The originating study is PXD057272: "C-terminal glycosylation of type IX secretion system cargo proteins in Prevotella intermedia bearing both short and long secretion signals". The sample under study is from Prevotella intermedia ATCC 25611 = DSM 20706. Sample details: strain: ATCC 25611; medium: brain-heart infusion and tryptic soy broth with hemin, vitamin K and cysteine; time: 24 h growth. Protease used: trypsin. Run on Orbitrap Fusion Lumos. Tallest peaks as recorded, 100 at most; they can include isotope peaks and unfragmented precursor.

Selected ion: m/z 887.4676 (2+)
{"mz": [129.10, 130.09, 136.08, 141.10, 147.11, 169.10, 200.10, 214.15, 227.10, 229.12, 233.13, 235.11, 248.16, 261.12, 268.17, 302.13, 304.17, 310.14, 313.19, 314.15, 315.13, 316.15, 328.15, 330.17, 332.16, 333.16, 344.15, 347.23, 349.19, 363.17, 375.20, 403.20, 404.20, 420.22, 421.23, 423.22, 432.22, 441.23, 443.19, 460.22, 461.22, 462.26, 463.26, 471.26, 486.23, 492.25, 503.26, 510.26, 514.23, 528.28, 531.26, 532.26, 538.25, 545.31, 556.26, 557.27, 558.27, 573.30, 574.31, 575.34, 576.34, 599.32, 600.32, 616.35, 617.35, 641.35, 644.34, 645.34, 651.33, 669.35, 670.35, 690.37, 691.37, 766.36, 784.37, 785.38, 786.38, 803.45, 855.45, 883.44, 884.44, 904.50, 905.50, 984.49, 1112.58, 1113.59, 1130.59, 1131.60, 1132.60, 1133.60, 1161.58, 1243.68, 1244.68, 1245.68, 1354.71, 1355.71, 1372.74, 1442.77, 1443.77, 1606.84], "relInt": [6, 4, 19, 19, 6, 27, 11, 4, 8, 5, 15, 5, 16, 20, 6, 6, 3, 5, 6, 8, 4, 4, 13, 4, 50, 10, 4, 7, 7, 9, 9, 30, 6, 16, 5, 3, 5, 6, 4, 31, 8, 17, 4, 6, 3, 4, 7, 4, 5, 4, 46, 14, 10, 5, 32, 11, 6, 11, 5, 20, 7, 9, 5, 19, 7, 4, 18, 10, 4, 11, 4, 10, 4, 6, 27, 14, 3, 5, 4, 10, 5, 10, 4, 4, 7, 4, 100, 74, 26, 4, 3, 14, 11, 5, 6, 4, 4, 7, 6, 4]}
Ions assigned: 129.10 is y1-H2O+; 130.09 is y1-NH3+; 136.08 is imm. Y; 141.10 is a2+; 147.11 is y1+; 169.10 is b2+; 200.10 is int(AQ); 227.10 is int(PE); 229.12 is int(LD); 233.13 is int(PY-CO); 235.11 is int(YA); 248.16 is y2+; 261.12 is int(PY); 304.17 is a3+; 310.14 is int(PET-H2O); 313.19 is int(AQI); 314.15 is b3-H2O+; 316.15 is int(DVT); 328.15 is int(PET); 330.17 is int(TLD); 332.16 is b3+; 333.16 is b3+ iso1; 344.15 is int(DID); 347.23 is y3+; 363.17 is int(YAQ); 375.20 is a4+; 403.20 is b4+; 404.20 is b4+ iso1; 441.23 is int(IPET); 460.22 is int(PYAQ); 461.22 is int(PYAQ) iso1; 462.26 is y4+; 463.26 is y4+ iso1; 503.26 is a5+; 514.23 is b5-NH3+; 531.26 is b5+; 532.26 is b5+ iso1; 556.26 is int(PETLD); 557.27 is int(PETLD) iso1; 573.30 is int(PYAQI); 574.31 is int(PYAQI) iso1; 575.34 is y5+; 576.34 is y5+ iso1; 616.35 is a6+; 617.35 is a6+ iso1; 644.34 is b6+; 645.34 is b6+ iso1; 669.35 is int(PETLDI); 670.35 is int(PETLDI) iso1; 690.37 is y6+; 691.37 is y6+ iso1; 803.45 is y7+; 904.50 is y8+; 905.50 is y8+ iso1; 1112.58 is y10-H2O+; 1113.59 is y10-H2O+ iso1; 1130.59 is y10+; 1131.60 is y10+ iso1; 1132.60 is y10+ iso2; 1133.60 is y10+ iso3; 1243.68 is y11+; 1244.68 is y11+ iso1; 1245.68 is y11+ iso2; 1354.71 is y12-NH3+; 1355.71 is y12-NH3+ iso1; 1442.77 is y13+; 1443.77 is y13+ iso1
Peptide: APYAQIPETLDIDVTK
Chance of being right: 99%
Modified residues: none
Formula: C80H128N18O27
Calculated monoisotopic mass: 1772.9196 Da
Precursor error: +0.6 ppm
Explained intensity: 82%
Backbone bonds with an ion: 13 of 15
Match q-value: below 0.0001
Protein match: Large ribosomal subunit protein bL25 (rplY, A0A2M8TU77)
Order not shown by the fragments: A1-P2, P7-E8